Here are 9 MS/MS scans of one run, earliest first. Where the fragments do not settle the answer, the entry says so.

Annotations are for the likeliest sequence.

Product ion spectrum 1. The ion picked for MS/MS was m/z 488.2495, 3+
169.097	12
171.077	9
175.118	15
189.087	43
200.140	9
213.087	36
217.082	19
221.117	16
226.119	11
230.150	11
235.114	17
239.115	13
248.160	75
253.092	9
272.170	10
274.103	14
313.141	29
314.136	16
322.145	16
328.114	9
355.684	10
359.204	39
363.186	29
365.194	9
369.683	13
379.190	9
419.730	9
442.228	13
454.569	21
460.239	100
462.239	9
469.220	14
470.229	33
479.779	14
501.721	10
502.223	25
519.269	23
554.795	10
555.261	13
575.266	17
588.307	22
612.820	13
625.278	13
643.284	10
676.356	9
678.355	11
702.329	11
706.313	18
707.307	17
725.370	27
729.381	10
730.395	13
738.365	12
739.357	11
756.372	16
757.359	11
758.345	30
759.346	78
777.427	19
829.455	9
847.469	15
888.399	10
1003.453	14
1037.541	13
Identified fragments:
y1 +R 175.12
y5 588.31
y6 +H 725.37
y6++ 363.19
y7++ +I 419.73
y11++ 612.82
y12+++ +H 454.57
b2 +TH 239.12
b7 738.37
Potential peptides:
- THGSEIIHDLQGR, probability 90%
Monoisotopic mass: 1461.7324 Da
Error: -3.9 ppm
Measured neutral mass: 1461.727 Da
Residues the ladder does not order: G3-I6, D9-G12

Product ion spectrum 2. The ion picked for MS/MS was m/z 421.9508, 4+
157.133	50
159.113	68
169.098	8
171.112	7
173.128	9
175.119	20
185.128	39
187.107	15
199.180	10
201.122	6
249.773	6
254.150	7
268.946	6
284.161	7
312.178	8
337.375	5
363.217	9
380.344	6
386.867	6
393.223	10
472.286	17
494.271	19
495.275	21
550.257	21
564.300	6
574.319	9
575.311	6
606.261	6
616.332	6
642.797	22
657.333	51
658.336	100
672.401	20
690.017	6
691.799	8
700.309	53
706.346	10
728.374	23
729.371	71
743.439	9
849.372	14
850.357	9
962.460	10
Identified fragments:
y1 +R 175.12
y2 +H 312.18
y4 +YV 574.32
y6 +C(cam)D 849.37
y7 +L 962.46
y8++ +H 550.26
y10++ +GQ 642.80
y11++ +D 700.31
b2 +VS 187.11
y11-NH3++ 691.80
b2-H2O 169.10
a2 159.11
Potential peptides:
- VSVDGQHLC(cam)DYVHR, probability 99%
Monoisotopic mass: 1683.7787 Da
Error: -2.8 ppm
Measured neutral mass: 1683.774 Da
Residues the ladder does not order: V1-S2, G5-Q6, C9-D10, Y11-V12

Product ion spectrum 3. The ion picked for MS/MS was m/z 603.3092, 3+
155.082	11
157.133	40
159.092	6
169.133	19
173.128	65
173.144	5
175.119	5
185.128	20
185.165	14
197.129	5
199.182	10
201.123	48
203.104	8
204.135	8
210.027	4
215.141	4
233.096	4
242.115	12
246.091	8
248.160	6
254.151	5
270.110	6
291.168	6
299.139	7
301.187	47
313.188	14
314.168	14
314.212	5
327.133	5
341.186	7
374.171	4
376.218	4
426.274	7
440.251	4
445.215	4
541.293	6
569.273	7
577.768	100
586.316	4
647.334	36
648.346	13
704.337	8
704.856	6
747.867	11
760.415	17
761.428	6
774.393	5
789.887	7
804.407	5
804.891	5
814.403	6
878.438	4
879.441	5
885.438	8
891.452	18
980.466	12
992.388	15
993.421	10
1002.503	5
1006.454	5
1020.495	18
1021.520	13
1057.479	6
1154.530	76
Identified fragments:
y1 +R 175.12
y4 +THQ 541.29
y6 +SW 814.40
y7 +A 885.44
y9 +GD 1057.48
y10 +P 1154.53
y10++ 577.77
y13++ +GPV 704.34
y14++ +S 747.87
y15++ +L 804.41
b2 +SL 201.12
b3 +L 314.21
b5-H2O 440.25
a2 173.13
int. GP 155.08
int. PV-CO 169.13
int. PV 197.13
int. SGP 242.12
int. GPV 254.15
int. PGD 270.11
imm W 159.09
Potential peptides:
- SLLSGPVPGDASWTHQR, probability 99%
Monoisotopic mass: 1806.9013 Da
Error: +2.5 ppm
Measured neutral mass: 1806.906 Da
Residues the ladder does not order: S1-L2, G5-V7, G9-D10, S12-W13, T14-Q16

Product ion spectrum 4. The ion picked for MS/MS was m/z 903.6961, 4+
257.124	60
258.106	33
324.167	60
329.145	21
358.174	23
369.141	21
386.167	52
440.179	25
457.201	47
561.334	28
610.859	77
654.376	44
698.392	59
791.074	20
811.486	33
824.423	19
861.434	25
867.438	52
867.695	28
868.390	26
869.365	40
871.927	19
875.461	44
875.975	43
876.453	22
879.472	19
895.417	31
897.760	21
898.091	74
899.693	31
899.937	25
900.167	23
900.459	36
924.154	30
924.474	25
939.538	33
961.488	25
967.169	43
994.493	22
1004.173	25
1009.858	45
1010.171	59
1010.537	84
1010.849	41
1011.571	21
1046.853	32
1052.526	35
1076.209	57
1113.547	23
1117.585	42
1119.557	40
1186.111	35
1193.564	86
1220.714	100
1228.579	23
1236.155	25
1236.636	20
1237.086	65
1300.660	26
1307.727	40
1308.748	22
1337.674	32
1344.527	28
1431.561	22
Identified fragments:
y5 561.33
y6 +H 698.39
y7 +L 811.49
y8 +Q 939.54
y11 +PLA 1220.71
y11++ 610.86
y12 +S 1307.73
y12++ 654.38
y16++ 875.46
y21++ 1117.59
y22++ +H 1186.11
y22+++ 791.07
y28+++ 1009.86
y29+++ +Q 1052.53
y30+++ +A 1076.21
b3 +AGQ 257.12
b4 +E 386.17
b5 +A 457.20
b4-NH3 369.14
b5-NH3 440.18
a4 358.17
int. QEA 329.15
Potential peptides:
- AGQEAQEEAVEVHGEGQIGEQQSPLAQLHTTLAR, probability 90%
Monoisotopic mass: 3610.7612 Da
Error: -1.6 ppm
Measured neutral mass: 3610.755 Da
Residues the ladder does not order: A1-Q3, E7-V12, G14-I18, G19-Q22, P24-A26, T30-R34

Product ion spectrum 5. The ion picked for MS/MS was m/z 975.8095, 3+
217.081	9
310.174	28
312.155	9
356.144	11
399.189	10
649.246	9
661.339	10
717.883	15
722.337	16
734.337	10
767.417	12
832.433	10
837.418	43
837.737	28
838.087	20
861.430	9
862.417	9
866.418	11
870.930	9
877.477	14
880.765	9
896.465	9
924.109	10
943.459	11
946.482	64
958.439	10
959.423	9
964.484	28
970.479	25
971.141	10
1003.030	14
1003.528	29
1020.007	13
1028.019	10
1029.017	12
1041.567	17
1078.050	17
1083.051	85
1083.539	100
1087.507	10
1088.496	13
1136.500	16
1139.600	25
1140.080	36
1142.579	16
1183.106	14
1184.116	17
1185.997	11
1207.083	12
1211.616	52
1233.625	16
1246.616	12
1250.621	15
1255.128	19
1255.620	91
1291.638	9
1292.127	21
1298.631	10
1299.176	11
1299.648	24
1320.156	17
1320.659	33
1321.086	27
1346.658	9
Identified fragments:
y11 1233.63
y15++ 870.93
y18++ +QSV 1028.02
y22++ 1255.13
y23++ +S 1298.63
b2 +ES 217.08
y15-NH3++ 862.42
y22-NH3++ 1246.62
y24-NH3++ 1346.66
b3-H2O 312.16
b4-H2O 399.19
b16-H2O++ 866.42
Potential peptides:
- ESLSPEEVQSVQEHLGYHSDSLLSVR, probability 60%
- other, probability 40%
Measured neutral mass: 2924.407 Da

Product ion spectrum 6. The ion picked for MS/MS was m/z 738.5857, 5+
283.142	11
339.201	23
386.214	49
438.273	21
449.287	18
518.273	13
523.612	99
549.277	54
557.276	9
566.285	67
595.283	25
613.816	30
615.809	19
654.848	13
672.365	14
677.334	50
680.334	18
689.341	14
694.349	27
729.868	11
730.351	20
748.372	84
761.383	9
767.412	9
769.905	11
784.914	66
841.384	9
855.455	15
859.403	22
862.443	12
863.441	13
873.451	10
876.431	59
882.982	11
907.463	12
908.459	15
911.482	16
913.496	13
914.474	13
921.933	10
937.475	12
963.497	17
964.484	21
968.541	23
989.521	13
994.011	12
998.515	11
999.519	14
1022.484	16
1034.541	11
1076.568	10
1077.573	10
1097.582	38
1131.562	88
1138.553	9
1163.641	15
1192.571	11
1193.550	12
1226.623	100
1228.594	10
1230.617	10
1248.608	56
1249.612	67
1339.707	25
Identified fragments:
y9 1131.56
y9++ 566.29
y10 +V 1230.62
y10++ 615.81
y11++ +L 672.37
y13++ +PQ 784.91
y13+++ 523.61
y15++ +PV 882.98
b6 595.28
b8 +TY 859.40
y9-H2O++ 557.28
b4-H2O 283.14
b8-H2O 841.38
int. PQL 339.20
int. VPQL 438.27
Potential peptides:
- AASAFFTYVSLNQEGKPLPVPQLVPETEDEKKR, probability 60%
- other, probability 40%
Measured neutral mass: 3687.892 Da

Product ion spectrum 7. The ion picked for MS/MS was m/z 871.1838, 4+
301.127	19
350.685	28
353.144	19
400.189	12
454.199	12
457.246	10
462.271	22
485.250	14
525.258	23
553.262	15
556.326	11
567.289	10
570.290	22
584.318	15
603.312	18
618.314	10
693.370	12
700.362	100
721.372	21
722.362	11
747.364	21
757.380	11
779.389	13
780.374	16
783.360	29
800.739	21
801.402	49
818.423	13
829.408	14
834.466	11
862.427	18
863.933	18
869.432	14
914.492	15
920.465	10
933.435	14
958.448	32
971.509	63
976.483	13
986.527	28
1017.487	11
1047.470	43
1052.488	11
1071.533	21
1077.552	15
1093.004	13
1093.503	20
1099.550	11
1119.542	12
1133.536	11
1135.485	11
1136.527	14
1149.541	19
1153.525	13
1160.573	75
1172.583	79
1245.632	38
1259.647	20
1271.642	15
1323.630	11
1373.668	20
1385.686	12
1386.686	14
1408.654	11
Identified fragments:
y5 603.31
y6 +P 700.36
y6++ 350.69
y7 +T 801.40
y8 +L 914.49
y9 +G 971.51
b6 525.26
b8 +PV 721.37
b9 +P 818.42
b11 +TG 976.48
b12 +T 1077.55
b14 +PA 1245.63
y11-H2O++ 584.32
y27-H2O++ 1323.63
int. PPAPV 462.27
Potential peptides:
- GAMPPAPVPTGTPAPPGPATMMPDGTLGLTPPTTER, probability 90%
Monoisotopic mass: 3480.7091 Da
Error: -0.9 ppm
From protein: Non-POU domain-containing octamer-binding protein (Nono, A0A8C2L8F1)
Measured neutral mass: 3480.706 Da
Residues the ladder does not order: G1-A6, P7-V8, T10-G11, P13-A14, P15-L27, P32-R36

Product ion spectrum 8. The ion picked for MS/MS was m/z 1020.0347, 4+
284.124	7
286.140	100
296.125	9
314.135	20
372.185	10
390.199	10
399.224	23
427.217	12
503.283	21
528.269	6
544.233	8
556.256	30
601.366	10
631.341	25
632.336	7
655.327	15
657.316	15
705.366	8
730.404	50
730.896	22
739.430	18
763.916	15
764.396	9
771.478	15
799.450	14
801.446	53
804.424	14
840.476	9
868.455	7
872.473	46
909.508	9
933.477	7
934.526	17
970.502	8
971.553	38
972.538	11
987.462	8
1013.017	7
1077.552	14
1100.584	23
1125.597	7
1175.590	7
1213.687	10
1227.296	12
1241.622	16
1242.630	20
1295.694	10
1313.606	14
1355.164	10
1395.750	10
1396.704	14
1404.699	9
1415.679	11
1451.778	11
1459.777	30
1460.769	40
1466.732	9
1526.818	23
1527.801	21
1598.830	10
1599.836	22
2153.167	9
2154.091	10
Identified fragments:
y3 +ENK 390.20
y4 +I 503.28
y5 +Q 631.34
y6 +V 730.40
y7 +A 801.45
y9 +VA 971.55
y11 +LE 1213.69
y14 +PSE 1526.82
b3 +DAV 286.14
b4 +L 399.22
y3-H2O 372.19
int. PSE-H2O 296.13
int. PSE 314.14
int. LPSE 427.22
int. PSELEV 655.33
Potential peptides:
- DAVLPSETELTLDNNVTPAKDITLPSELEVAAVQIENK, probability 90%
Monoisotopic mass: 4076.1053 Da
Error: +1.1 ppm
Measured neutral mass: 4076.110 Da
Residues the ladder does not order: D1-V3, P5-L24, P25-E27, L28-E29, V30-A31, E36-K38
Probably mixed in: KLDVTIEPSEEPLFPADELYGIVGANLK (3+, m/z 1019.86): y6 601.37, y8 771.48, b7 799.45, b11 1241.62, y14 1459.78, b14 1598.83

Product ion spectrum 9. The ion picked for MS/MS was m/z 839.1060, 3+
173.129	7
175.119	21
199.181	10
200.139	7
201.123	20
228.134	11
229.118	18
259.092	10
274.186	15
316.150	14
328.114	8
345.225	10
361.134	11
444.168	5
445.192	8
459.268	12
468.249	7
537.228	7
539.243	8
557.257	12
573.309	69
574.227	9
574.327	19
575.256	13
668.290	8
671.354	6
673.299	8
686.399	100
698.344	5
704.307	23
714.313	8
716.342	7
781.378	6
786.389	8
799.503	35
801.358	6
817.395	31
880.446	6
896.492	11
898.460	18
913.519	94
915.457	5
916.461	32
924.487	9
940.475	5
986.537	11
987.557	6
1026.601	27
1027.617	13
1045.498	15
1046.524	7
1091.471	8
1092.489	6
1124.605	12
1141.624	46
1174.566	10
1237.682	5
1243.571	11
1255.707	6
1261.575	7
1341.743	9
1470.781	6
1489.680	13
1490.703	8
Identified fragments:
y1 +R 175.12
y2 +V 274.19
y3 +A 345.23
y4 +N 459.27
y5 +N 573.31
y6 +L 686.40
y8 +NL 913.52
y9 +I 1026.60
y10 +D 1141.62
y12 +SL 1341.74
y13 +E 1470.78
b4 361.13
b6 +TL 575.26
b7 +E 704.31
b8 +L 817.40
b9 +V 916.46
b10 +E 1045.50
b12 +ES 1261.58
b14 +LD 1489.68
y8-NH3 896.49
y10-NH3 1124.61
y11-NH3 1237.68
b5-H2O 444.17
b6-H2O 557.26
b9-H2O 898.46
b12-H2O 1243.57
int. SL-CO 173.13
int. IN-CO 200.14
int. SL 201.12
int. IN 228.13
int. VE 229.12
int. EE 259.09
int. SLD 316.15
int. VEES 445.19
Potential peptides:
- TSGDTLELVEESLDINLLNNAVR, probability 90%
Monoisotopic mass: 2514.2813 Da
Error: +5.9 ppm
Measured neutral mass: 2514.296 Da
Residues the ladder does not order: T1-D4, T5-L6, N16-L17

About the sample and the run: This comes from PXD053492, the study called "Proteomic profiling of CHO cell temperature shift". Species sampled: Cricetulus griseus. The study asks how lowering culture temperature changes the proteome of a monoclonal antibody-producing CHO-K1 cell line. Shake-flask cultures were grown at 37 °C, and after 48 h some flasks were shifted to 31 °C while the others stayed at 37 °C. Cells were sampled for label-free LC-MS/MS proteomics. Experimental condition: strain: CHO-K1 (monoclonal antibody producing); material: cells; medium: SFM-II; treatment: 37 °C (no shift). Digested with trypsin. Spectra were recorded on Orbitrap Eclipse using HCD fragmentation.